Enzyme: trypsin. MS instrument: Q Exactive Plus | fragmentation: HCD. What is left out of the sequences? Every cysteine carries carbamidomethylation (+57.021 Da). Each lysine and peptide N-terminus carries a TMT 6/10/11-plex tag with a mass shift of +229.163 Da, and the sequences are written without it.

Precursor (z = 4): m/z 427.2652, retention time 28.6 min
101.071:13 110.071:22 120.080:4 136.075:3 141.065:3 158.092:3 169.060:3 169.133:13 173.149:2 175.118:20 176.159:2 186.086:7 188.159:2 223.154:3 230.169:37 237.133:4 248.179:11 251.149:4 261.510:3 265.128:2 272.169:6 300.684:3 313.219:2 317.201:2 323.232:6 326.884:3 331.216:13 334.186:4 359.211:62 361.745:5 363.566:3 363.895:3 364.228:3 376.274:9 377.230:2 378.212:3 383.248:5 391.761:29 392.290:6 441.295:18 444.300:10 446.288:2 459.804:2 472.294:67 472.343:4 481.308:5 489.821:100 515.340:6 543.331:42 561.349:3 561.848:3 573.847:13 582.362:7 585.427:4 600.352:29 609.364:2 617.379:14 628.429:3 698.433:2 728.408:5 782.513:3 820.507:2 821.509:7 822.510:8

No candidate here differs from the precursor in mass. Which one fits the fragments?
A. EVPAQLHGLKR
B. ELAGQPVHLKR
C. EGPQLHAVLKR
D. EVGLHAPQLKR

B.

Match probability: 0.99
Assigned peaks: 175.12 -> y(1), 323.23 -> y(3)^2, 782.51 -> y(4), 391.76 -> y(4)^2, 261.51 -> y(4)^3, 441.30 -> y(5)^2, 489.82 -> y(6)^2, 326.88 -> y(6)^3, 582.36 -> y(8)^2, 359.21 -> b(1), 472.29 -> b(2), 543.33 -> b(3), 600.35 -> b(4), 728.41 -> b(5), 158.09 -> y(1)-NH3, 628.43 -> y(3)-NH3, 383.25 -> y(4)-NH3^2, 481.31 -> y(6)-NH3^2, 573.85 -> y(8)-NH3^2, 609.36 -> y(9)-NH3^2, 331.22 -> a(1), 444.30 -> a(2), 515.34 -> a(3), 186.09 -> int. GQ, 223.15 -> int. HL-CO, 237.13 -> int. VH, 251.15 -> int. HL, 334.19 -> int. PVH, 101.07 -> imm(Q), 110.07 -> imm(H), 230.17 -> tag ion